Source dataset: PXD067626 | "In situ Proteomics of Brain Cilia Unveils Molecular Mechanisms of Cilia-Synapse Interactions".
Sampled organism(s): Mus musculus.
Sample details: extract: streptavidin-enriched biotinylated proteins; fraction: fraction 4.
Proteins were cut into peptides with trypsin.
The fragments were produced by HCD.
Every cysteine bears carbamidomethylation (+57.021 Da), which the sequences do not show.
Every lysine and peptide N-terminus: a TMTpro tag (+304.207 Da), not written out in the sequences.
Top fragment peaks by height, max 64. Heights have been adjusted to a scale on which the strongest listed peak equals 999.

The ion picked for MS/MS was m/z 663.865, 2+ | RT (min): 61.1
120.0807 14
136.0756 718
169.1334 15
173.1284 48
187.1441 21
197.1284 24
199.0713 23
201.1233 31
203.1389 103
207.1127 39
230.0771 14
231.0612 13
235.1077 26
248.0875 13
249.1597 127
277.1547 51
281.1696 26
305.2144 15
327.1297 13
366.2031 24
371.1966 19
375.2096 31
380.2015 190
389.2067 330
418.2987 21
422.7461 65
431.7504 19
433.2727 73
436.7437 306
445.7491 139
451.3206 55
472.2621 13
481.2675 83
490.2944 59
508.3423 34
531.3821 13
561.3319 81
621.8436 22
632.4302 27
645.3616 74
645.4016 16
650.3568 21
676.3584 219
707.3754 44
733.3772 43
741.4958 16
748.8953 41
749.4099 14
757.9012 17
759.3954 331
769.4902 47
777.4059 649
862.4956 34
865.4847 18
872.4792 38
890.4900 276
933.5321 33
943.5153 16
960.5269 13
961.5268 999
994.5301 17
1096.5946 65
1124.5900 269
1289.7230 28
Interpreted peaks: y2+ +IA = 203.14, y3+ +Y = 366.20, b1+ +Q = 433.27, b2+ +G = 490.29, b3+ +A = 561.33, b4+ +D = 676.36, b5+ +T = 777.41, b6+ +L = 890.49, b7+ +A = 961.53, b8+ +Y = 1124.59, b5-H2O+ = 759.40, b6-H2O+ = 872.48, b7-H2O+ = 943.52, a5+ = 749.41, a6+ = 862.50, a7+ = 933.53, a8+ = 1096.59, int AY-CO = 207.11, int AY = 235.11, int YI-CO = 249.16, int YI = 277.15, Imm-Y = 136.08, cleaved tag = 305.21
Candidates, best first:
1. QGADTLAYIA, probability 99%
Modifications: only the fixed ones; Elemental formula: C53[13C]7H96N12[15N]2O19; Monoisotopic mass: 1325.7152 Da; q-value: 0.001; Source protein: Metaxin (Mtx3, D3YTP3); Position in protein: 88-97; Organism: Mus musculus